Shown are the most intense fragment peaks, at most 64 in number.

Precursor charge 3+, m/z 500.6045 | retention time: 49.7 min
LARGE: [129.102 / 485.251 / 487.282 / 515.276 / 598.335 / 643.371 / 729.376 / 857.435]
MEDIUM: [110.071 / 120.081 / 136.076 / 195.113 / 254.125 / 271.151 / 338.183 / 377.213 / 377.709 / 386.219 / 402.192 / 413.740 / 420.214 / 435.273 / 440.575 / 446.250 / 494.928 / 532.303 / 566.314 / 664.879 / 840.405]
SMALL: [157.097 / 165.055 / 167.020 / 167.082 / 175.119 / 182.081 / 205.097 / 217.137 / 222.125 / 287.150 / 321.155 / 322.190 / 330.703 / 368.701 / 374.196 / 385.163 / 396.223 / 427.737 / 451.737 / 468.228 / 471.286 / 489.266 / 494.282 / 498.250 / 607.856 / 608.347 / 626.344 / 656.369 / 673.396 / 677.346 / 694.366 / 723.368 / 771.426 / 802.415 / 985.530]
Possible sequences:
1. NRMLKQMLFRY	secure, 99%
Modified residues: none
Molecular formula: C67H110N20O15S2
Calculated mass: 1498.7901 Da
Mass error: +1.0 ppm
Bonds covered: 9 of 10
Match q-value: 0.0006
From protein: Proteasome subunit beta type-7 (PSMB7, Q99436)
Precursor neutral mass: 1498.792 Da
Residues the ladder does not order: N1-R2
Peak identities:
y1 182.081
y2 338.183
y3 485.251
y4 598.335
y5 729.376
y6 857.435
y7 985.530
b2 271.151
b3 402.192
b4 515.276
b5 643.371
b5++ 322.190
b6 771.426
b6++ 386.219
b7++ 451.737
y2-NH3 321.155
y3-NH3 468.228
y6-NH3 840.405
b2-NH3 254.125
b3-NH3 385.163
b4-NH3 498.250
b5-NH3 626.344
b6-H2O++ 377.213
b6-NH3++ 377.709
a3 374.196
a4 487.282
precursor-NH3+++ 494.928
immonium F 120.081
immonium Y 136.076

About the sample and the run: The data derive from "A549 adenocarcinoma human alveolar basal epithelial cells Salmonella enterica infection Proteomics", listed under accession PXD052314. Species listed for the study: Escherichia coli and Homo sapiens. A549 cells infected with Salmonella enterica; MAPP proteasome-peptide isolation, proteasome pull-down and whole-cell extract; trypsin digestion for shotgun; label-free LC-MS/MS on Orbitrap Exploris 480. Sample details: strain: A549; material: cells. No protease step here; the peptides were measured undigested. Fragmentation by HCD; spectra measured on Orbitrap Exploris 480.